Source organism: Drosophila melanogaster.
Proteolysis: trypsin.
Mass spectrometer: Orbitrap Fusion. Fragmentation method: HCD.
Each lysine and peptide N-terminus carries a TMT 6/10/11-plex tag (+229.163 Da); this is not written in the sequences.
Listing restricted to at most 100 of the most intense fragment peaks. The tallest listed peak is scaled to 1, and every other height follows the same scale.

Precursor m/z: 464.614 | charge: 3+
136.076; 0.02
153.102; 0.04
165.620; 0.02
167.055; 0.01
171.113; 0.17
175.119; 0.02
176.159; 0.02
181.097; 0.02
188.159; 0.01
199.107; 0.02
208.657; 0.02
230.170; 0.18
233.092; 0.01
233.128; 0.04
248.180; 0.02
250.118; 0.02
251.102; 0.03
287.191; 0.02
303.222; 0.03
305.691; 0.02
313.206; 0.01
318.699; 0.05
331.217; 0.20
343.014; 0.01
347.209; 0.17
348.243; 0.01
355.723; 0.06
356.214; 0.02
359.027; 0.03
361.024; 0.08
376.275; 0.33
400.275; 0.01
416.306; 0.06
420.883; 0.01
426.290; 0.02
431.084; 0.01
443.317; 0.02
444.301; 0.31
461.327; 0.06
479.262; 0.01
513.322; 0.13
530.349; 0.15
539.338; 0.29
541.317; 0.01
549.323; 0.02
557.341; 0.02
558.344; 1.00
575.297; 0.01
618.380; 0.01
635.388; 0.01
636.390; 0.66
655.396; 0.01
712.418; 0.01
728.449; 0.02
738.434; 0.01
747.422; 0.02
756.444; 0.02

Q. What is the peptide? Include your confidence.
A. TLNPTPYK [0.99]

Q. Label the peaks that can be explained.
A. 558.344 [b3], 636.390 [y3], 376.275 [y1], 444.301 [b2], 539.338 [y2], 331.217 [b1], 230.170 [whole tag], 171.113 [internal PT-CO], 530.349 [a3], 416.306 [a2], 318.699 [y3++], 303.222 [a1], 199.107 [internal PT], 426.290 [b2-H2O], 181.097 [internal PT-H2O], 136.076 [Imm-Y], 756.444 [b5], 728.449 [a5], 541.317 [b3-NH3], 618.380 [y3-H2O], 655.396 [b4], 738.434 [b5-H2O]

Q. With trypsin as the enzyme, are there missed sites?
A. Zero missed sites.

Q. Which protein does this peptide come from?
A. Nicotinate phosphoribosyltransferase (Naprt, Q9VQX4), residues 523 to 530.